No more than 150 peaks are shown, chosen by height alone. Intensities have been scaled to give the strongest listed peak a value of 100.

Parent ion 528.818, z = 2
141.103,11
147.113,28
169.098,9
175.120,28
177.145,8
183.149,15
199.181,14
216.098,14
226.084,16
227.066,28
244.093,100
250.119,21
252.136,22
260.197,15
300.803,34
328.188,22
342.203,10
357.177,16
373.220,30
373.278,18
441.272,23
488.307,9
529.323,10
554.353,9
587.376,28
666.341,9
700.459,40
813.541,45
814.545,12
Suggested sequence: DQLIVN(deam)LLK, high
Modifications: deamidation on N6
Chemical formula: C48H85N11O15
Calculated monoisotopic mass: 1055.6227 Da
Explained intensity: 67%
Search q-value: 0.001
Annotated peaks: y1 (147.113); a2 (216.098); b2-H2O (226.084); b2-NH3 (227.066); b2 (244.093); y2 (260.197); int(IVN(deam)) (328.188); int(N(deam)LL) (342.203); b3 (357.177); y3 (373.278); int(LIVN(deam)) (441.272); y4 (488.307); y5 (587.376); b6-H2O (666.341); y6 (700.459); y7 (813.541); y7 isotope (814.545)

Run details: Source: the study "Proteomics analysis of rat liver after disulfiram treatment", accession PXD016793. In terms of species, the sample is from Rattus norvegicus. Sample conditions: strain: Sprague-Dawley; material: liver; treatment: none (standard diet alone); dose: 0 mg/kg body weight; medium: standard diet; time: 12 weeks. Protein cleavage by trypsin. Instrument: Q Exactive; fragmentation: HCD.